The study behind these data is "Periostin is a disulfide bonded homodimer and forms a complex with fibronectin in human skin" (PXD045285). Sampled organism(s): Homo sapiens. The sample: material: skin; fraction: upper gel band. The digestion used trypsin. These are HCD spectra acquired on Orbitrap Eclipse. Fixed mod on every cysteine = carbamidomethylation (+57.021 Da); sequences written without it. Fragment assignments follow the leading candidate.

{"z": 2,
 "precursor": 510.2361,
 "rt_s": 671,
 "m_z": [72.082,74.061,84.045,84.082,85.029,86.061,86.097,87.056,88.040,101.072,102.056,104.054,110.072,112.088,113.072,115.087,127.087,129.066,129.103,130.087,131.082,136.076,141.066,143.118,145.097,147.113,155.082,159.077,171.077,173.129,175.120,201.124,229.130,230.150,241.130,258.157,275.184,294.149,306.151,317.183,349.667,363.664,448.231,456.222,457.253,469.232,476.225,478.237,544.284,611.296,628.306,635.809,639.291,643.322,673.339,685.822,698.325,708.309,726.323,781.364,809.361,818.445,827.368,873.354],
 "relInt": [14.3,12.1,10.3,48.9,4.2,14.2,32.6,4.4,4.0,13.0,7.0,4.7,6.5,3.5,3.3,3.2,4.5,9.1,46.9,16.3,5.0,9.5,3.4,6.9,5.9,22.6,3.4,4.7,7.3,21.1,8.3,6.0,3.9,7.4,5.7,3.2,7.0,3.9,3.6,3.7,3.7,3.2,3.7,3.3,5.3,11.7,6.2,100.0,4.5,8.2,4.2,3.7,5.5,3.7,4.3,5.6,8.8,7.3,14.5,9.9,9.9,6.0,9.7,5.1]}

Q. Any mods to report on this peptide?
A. Yes, dioxidation on W3 and oxidation on M6.

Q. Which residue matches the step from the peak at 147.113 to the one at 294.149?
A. That is a gap of 147.036, so it matches methionine (M) with oxidation (residue mass 147.035).

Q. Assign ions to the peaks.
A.
* 147.113 = y1
* 294.149 = y2
* 258.157 = b2
* 476.225 = b3
* 639.291 = b4
* 726.323 = b5
* 363.664 = b5^2
* 873.354 = b6
* 129.103 = y1-H2O
* 130.087 = y1-NH3
* 230.150 = y2-CH4SO
* 317.183 = y3-CH4SO
* 241.130 = b2-NH3
* 708.309 = b5-H2O
* 809.361 = b6-CH4SO
* 74.061 = a1
* 448.231 = a3
* 611.296 = a4
* 698.325 = a5
* 478.237 = prec-CH4SO^2
* 84.082 = imm. K-NH3
* 104.054 = imm. M
* 112.088 = imm. R-NH3
* 136.076 = imm. Y

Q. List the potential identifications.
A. TRW[Dioxidation]YSM[Oxidation]K
How sure: strong, 90%

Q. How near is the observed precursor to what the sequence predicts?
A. Calculation gives m/z 510.2344, hence an error of +3.4 ppm.

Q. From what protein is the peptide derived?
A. Fibrinogen gamma chain (FGG, P02679), residues 400 to 406.

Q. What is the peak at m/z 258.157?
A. mz=258.157; ion=b2; description=the first 2 residues (TR), charge 1+

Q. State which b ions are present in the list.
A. b2, b3, b4, b5 and b6.